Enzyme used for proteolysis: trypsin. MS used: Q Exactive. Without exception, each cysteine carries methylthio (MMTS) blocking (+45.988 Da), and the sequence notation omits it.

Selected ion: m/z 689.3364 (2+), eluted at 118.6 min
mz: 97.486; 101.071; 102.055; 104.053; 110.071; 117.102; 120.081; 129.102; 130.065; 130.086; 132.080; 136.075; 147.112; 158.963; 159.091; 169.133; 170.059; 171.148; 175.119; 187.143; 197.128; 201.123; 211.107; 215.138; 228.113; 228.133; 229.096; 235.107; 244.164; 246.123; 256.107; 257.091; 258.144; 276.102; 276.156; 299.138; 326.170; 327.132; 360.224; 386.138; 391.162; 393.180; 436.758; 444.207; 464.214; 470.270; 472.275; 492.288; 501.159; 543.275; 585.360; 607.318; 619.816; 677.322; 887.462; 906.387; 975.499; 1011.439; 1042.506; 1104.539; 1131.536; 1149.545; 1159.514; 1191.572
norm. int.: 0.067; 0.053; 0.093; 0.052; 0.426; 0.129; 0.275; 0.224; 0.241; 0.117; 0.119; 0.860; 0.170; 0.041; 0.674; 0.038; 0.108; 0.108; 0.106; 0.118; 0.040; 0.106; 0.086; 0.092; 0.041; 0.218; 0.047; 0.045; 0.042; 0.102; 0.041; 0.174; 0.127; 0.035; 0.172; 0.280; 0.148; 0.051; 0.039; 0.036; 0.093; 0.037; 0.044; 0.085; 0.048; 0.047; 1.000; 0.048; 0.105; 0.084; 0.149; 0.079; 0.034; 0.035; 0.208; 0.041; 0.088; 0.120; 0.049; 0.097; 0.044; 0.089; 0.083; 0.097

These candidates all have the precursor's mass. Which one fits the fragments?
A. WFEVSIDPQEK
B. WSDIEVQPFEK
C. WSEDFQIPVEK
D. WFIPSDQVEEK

C

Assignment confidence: almost certain, 99%
Fragment annotation:
- y4, 472.28
- imm. W, 159.09
- imm. F, 120.08
- y1-H2O, 129.10
- y2, 276.16
- y1, 147.11
- y5, 585.36
- internal PVE, 326.17
- y2-H2O, 258.14
- y1-NH3, 130.09
- a2, 246.12
- y9, 1104.54
- y10, 1191.57
- imm. E, 102.06
- y8, 975.50
- imm. Q, 101.07
- b2-H2O, 256.11
- b7, 906.39